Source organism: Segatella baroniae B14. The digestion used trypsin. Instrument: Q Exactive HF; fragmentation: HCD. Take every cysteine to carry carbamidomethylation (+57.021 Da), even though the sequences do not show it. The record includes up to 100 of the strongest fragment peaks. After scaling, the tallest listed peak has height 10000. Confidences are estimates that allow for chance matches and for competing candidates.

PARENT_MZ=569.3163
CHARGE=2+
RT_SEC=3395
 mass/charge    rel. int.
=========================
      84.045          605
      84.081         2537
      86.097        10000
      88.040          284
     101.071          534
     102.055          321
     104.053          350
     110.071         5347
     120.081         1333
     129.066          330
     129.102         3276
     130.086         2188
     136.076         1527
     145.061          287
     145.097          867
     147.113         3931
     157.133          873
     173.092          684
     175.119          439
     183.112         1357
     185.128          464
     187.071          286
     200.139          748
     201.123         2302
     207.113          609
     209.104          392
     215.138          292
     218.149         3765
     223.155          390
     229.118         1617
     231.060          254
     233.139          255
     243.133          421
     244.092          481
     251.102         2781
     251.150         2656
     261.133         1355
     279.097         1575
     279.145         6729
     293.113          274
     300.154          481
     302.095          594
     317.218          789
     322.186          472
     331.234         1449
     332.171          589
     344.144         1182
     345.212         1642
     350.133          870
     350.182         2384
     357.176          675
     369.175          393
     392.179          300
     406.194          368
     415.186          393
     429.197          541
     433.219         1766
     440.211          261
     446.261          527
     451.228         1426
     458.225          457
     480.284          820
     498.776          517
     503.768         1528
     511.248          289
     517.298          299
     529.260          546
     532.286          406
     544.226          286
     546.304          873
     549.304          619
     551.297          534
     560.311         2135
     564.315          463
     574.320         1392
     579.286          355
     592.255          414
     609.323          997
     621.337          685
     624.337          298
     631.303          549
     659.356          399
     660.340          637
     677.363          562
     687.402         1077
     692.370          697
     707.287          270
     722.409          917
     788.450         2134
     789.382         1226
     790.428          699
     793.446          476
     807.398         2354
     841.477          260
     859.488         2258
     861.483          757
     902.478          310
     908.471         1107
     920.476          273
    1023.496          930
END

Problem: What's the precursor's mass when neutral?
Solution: With 1.00728 as the proton mass, (m/z − 1.00728) × 2 = 1136.618 Da.

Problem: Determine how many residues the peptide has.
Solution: A total of 11 residues.

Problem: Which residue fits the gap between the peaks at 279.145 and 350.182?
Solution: Difference 71.037, in line with alanine (A) (residue mass 71.037).

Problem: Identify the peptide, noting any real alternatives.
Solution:
1. [Formyl]-LHATLGADIAK | 90%

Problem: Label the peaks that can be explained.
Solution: 84.081 imm K-NH3, 86.097 imm L/I, 88.040 imm D, 101.071 GA-CO internal, 110.071 imm H, 129.066 GA internal, 129.102 y1-H2O, 130.086 y1-NH3, 145.097 AT-CO internal, 147.113 y1, 157.133 IA-CO internal, 173.092 AT internal, 185.128 IA internal, 187.071 AD internal, 200.139 y2-H2O, 201.123 y2-NH3, 209.104 HA internal, 215.138 TL internal, 218.149 y2, 229.118 DI internal, 244.092 GAD internal, 251.150 a2, 261.133 b2-H2O, 279.145 b2, 300.154 ADI internal, 322.186 a3, 331.234 y3, 332.171 b3-H2O, 350.182 b3, 357.176 LGAD internal, 433.219 b4-H2O, 446.261 y4, 451.228 b4, 498.776 y10^2+, 517.298 y5, 546.304 b5-H2O, 560.311 prec-H2O^2+, 564.315 b5, 574.320 y6, 621.337 b6, 687.402 y7, 692.370 b7, 788.450 y8, 789.382 b8-H2O, 807.398 b8, 841.477 y9-H2O, 859.488 y9, 902.478 b9-H2O, 920.476 b9

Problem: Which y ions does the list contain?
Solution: y1, y2, y3, y4, y5, y6, y7, y8, y9 and y10.

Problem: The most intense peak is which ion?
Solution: What appears at m/z 86.097 is imm L/I, namely the immonium ion of leucine or isoleucine.

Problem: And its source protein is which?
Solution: Outer membrane protein (PBR_0332, D8DXY3), residues 477 to 487.